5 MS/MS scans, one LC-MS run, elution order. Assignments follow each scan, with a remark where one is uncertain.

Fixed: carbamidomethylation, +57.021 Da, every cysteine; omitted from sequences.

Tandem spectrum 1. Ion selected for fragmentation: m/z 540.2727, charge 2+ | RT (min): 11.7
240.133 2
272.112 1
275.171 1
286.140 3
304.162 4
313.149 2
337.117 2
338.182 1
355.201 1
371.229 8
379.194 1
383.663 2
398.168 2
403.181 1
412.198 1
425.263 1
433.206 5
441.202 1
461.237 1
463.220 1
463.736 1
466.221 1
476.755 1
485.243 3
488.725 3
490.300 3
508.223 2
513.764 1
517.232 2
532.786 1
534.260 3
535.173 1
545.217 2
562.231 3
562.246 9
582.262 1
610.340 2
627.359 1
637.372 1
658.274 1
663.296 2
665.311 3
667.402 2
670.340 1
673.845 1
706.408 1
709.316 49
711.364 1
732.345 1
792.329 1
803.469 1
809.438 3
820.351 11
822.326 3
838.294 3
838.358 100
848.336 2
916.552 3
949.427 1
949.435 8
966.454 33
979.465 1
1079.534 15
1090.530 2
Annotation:
mz,ion
304.16,y2 +ER
433.21,y3 +E
562.25,y4 +E
709.32,y5 +F
838.36,y6 +E
966.45,y7 +K
371.23,b3 +LKE
545.22,y4-NH3
820.35,y6-H2O
949.43,y7-NH3
1079.53,precursor
534.26,internal KEFE
Sequence: LKEFEEER (confident)

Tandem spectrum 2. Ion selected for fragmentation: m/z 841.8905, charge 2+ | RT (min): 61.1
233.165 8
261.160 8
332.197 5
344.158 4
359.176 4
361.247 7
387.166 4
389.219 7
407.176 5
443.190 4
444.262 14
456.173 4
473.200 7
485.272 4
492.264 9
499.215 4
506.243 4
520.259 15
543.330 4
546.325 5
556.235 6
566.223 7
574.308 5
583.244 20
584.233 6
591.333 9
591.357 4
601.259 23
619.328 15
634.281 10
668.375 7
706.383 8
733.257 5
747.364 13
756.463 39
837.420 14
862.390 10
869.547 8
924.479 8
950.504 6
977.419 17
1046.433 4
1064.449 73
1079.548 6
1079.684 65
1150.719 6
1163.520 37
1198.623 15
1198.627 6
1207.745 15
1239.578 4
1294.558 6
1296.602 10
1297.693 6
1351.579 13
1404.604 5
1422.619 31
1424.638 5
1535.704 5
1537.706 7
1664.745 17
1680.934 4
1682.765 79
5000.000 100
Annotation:
mz,ion
361.25,y3 +ITK
591.36,y5 +MV
706.38,y6 +D
837.42,y7 +M
950.50,y8 +I
1079.55,y9 +E
1239.58,y10 +C
1296.60,y11 +G
387.17,b5
733.26,b8 +GCE
1682.77,precursor
Sequence: SGGGQGCEIMDMVITK (fairly confident)
Apparently also in the isolation window: GTNAEGAPIIPISAQLK (2+, m/z 840.47): b4 344.16, b5 473.20, y5 546.33, b7 601.26, y7 756.46, y8 869.55, b10 924.48, y10 1079.68, y11 1150.72, y12 1207.75

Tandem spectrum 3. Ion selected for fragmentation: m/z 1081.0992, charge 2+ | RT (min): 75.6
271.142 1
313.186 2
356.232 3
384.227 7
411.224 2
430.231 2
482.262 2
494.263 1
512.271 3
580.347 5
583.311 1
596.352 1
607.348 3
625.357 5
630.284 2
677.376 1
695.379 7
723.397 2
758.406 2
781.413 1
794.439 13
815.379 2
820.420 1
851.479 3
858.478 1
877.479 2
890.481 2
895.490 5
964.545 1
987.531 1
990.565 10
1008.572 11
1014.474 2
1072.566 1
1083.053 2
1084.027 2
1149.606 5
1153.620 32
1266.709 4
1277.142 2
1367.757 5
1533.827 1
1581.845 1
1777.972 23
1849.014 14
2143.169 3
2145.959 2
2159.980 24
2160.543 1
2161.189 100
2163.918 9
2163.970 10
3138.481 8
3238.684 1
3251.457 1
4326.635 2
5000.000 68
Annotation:
mz,ion
430.23,y4
758.41,y7 +TNL
1153.62,y11
1266.71,y12 +I
1367.76,y13 +T
1581.85,y15 +DV
1777.97,y17 +PV
1849.01,y18 +A
313.19,b4
384.23,b5 +A
580.35,b7 +PV
695.38,b8 +D
794.44,b9 +V
895.49,b10 +T
1008.57,b11 +I
877.48,b10-H2O
990.57,b11-H2O
356.23,a5
2161.19,precursor
411.22,internal PVDV
512.27,internal PVDVT
625.36,internal PVDVTI
Sequence: AGAIAPVDVTIPAQVTNLGPEK (fairly confident)

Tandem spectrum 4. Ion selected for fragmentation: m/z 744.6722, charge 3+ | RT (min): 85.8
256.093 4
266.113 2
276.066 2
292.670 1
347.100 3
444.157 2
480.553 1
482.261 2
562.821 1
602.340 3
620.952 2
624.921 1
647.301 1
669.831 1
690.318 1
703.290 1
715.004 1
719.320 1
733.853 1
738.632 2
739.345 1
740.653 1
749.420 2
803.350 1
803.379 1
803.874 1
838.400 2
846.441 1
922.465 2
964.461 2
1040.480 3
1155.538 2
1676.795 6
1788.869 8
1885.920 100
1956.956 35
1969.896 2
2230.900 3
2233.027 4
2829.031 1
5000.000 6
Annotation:
mz,ion
602.34,y4
749.42,y5 +F
1040.48,y7 +CM
838.40,y13(2+)
1788.87,y14 +I
1885.92,y15 +P
1956.96,y16 +A
276.07,b2 +DC
347.10,b3 +A
444.16,b4 +P
482.26,internal PIAEA
Sequence: DCAPIAEALHNCMFWLQR (fairly confident)

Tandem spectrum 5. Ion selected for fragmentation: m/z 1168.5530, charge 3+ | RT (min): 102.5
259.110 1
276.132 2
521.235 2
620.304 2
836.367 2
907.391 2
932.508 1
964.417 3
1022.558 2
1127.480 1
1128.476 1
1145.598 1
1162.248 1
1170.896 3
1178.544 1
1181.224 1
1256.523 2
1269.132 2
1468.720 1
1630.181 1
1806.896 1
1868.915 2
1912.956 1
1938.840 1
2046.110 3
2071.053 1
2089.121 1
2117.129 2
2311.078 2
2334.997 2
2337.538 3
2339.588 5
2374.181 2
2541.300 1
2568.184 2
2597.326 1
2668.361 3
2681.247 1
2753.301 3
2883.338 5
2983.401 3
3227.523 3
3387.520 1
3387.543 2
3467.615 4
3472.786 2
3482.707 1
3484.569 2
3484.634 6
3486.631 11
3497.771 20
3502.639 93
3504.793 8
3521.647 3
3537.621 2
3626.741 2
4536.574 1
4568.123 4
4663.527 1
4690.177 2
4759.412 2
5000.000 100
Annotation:
mz,ion
836.37,y7
907.39,y8 +A
964.42,y9 +G
1127.48,y10 +Y
1256.52,y11 +E
2046.11,b20
2117.13,b21 +A
2597.33,b25
2668.36,b26 +A
1938.84,y18-H2O
1128.48,y10 iso1
Sequence: ILGVHMINSVAGELINEAALAMEYGASCEDVAR (tentative)

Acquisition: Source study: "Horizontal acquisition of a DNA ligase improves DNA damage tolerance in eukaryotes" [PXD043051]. Organism(s): Adineta vaga. The sample: material: whole animal soluble protein extract. Digest: trypsin. Which instrument? timsTOF Pro.